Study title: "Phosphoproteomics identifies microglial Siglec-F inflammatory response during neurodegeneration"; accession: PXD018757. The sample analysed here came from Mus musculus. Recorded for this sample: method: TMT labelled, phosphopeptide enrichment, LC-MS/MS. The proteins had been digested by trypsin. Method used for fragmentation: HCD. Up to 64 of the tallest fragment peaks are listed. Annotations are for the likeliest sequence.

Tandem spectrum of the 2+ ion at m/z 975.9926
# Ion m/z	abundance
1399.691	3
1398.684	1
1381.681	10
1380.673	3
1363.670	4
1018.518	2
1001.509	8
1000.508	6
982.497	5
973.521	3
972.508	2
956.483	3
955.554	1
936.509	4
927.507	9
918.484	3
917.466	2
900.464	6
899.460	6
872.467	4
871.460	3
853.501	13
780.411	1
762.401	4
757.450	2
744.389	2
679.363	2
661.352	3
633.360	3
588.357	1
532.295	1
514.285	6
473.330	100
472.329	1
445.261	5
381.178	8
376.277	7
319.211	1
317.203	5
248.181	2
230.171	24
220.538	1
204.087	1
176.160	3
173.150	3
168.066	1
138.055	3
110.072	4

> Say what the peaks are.
376.277 y1 | 473.330 y2 | 588.357 y3 | 853.501 y6 | 317.203 b1 | 445.261 b2 | 532.295 b3 | 679.363 b4 | 780.411 b5 | 917.466 b6 | 514.285 b3-H2O | 661.352 b4-H2O | 762.401 b5-H2O | 899.460 b6-H2O | 1000.508 b7-H3PO4 | 1380.673 b11-H3PO4 | 381.178 internal PPAD | 110.072 immonium H | 230.171 intact tag | 900.464 b6-H2O M+1

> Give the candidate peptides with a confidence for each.
#1 (tmt)-SQSFTHT(ph)PPADPK(tmt), probability 0.99

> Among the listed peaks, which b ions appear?
b1, b2, b3, b4, b5 and b6.